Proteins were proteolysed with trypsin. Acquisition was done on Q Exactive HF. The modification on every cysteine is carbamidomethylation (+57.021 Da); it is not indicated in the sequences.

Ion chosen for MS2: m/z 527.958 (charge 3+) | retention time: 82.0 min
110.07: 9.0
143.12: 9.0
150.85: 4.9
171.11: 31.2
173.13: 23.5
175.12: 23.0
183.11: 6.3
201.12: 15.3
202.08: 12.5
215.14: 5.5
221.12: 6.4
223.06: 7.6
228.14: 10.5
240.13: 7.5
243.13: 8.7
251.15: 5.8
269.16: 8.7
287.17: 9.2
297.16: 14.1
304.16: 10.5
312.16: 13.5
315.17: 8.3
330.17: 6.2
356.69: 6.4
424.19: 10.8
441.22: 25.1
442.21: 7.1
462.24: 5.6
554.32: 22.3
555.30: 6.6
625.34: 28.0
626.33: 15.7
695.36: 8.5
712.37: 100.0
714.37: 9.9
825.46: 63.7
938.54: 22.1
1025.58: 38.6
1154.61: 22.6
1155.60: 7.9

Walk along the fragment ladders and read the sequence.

Taking the precursor at m/z 527.958 with its charge of 3+, we get a neutral mass of 1580.852 Da.

Starting from water plus a proton (19.018), the y series reads from the C-terminus:
y1 175.12: +156.10 = R
y2 304.16: +129.04 = E
y3 441.22: +137.06 = H
y5 625.34: +184.12 = a gap that fits A + L/I (order open)
y6 712.37: +87.03 = S
y7 825.46: +113.09 = L/I
y8 938.54: +113.08 = L/I
y9 1025.58: +87.04 = S
y10 1154.61: +129.03 = E
From the end of the y ladder to the whole peptide (MH+): 427.25 = an unresolved gap

b series, N-terminal end first, starting from the mass of a proton (1.007):
b2 171.11: +170.10 = a gap that fits A + V, or G + L/I (order open)
b3 228.14: +57.03 = G
b4 315.17: +87.03 = S

Joining the ladders at b 315.17 and y 1154.61: 113.09 = L/I

From these steps alone: (170.10 Da)GSLESLLS(184.12 Da)HER. Mass does not tell L from I, so L stands for either.

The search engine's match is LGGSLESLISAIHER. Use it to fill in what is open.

The gap of 170.10 is LG, calculated 170.106.
The gap of 184.12 is AI, calculated 184.121.
The whole peptide comes to 1580.852 Da, against 1580.852 measured.

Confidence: firm, 99%
Interpreted peaks: imm(H) 110.07, a2 143.12, b2 171.11, int SL-28 173.13, y1 175.12, int SL-18 183.11, int SL 201.12, int GGS 202.08, int LE-28 215.14, y3^2+ 221.12, b3 228.14, int LE 243.13, int IH 251.15, a4 287.17, b4-18 297.16, y2 304.16, int SLE-18 312.16, b4 315.17, int SLE 330.17, y6^2+ 356.69, y3-17 424.19, y3 441.22, y5 625.34, y6-17 695.36, y6 712.37, y7 825.46, y8 938.54, y9 1025.58, y10 1154.61